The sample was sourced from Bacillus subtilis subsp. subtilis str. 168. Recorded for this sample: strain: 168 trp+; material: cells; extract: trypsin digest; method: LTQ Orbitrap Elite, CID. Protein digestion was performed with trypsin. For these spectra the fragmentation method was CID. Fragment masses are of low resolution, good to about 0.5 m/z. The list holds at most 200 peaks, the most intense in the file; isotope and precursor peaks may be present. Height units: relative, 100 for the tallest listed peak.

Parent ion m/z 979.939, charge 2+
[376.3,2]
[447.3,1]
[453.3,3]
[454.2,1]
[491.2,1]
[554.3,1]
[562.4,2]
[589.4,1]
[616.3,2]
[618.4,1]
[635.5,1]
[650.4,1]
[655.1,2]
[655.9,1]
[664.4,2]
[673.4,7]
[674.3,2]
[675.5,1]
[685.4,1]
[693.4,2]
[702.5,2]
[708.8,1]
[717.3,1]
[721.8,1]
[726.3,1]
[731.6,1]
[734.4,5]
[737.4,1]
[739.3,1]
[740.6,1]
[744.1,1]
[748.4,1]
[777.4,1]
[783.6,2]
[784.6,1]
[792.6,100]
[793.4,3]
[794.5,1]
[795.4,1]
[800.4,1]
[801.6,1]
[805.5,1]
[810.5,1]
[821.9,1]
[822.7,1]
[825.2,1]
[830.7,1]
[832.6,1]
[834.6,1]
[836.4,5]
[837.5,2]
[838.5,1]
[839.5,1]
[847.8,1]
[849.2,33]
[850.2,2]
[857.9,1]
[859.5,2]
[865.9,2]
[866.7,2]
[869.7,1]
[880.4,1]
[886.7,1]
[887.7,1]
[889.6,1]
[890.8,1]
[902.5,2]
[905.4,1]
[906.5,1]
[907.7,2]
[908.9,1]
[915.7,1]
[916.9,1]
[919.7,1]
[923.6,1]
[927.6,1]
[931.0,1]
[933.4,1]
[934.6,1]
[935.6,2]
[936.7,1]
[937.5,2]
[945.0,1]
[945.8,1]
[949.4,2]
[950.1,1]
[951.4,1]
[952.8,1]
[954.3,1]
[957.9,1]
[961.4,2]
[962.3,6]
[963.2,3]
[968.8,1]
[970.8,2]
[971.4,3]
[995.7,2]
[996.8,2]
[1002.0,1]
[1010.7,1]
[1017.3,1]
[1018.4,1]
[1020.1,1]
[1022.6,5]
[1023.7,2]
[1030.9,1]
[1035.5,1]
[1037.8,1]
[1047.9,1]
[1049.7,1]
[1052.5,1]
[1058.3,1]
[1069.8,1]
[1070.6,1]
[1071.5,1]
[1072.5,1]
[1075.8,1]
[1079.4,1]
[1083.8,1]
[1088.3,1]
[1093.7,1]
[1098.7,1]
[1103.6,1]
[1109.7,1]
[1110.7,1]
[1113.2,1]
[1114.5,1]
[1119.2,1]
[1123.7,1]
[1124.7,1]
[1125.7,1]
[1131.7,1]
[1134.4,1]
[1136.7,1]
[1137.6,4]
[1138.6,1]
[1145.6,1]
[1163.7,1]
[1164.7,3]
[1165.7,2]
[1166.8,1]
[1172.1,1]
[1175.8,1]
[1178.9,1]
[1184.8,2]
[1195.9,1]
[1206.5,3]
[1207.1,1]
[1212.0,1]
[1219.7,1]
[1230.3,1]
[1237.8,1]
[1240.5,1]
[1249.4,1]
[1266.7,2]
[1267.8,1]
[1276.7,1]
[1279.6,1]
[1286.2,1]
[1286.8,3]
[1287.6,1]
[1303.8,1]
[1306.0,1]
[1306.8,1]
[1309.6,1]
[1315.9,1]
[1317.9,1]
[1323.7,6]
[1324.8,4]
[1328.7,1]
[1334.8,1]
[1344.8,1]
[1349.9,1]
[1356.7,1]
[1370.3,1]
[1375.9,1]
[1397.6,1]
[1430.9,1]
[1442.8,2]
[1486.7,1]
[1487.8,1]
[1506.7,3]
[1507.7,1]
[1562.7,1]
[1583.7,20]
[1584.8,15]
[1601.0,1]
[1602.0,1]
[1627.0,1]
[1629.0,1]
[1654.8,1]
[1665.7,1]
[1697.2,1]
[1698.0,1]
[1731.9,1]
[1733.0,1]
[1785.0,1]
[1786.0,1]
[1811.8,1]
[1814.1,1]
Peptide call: VYLPYGEDWYGYFMR
Posterior probability: 99%
Close rivals: none
Modifications: none; Theoretical neutral mass: 1957.8709 Da; Intensity explained: 53%; Backbone bonds with an ion: 9 of 14; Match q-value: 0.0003; From protein: Proline dehydrogenase 2 (putB, P94390); Taxon: Bacillus subtilis
Interpreted peaks:
* 376.3 = b3
* 453.3 = y3
* 454.2 = y3 isotope
* 616.3 = y4
* 673.4 = y5
* 674.3 = y5 isotope
* 783.6 = y12-H2O^2
* 792.6 = y12^2
* 836.4 = y6
* 837.5 = y6 isotope
* 849.2 = y13^2
* 1022.6 = y7
* 1023.7 = y7 isotope
* 1137.6 = y8
* 1138.6 = y8 isotope
* 1286.8 = b10
* 1287.6 = b10 isotope
* 1323.7 = y10
* 1324.8 = y10 isotope
* 1506.7 = b12
* 1507.7 = b12 isotope
* 1583.7 = y12
* 1584.8 = y12 isotope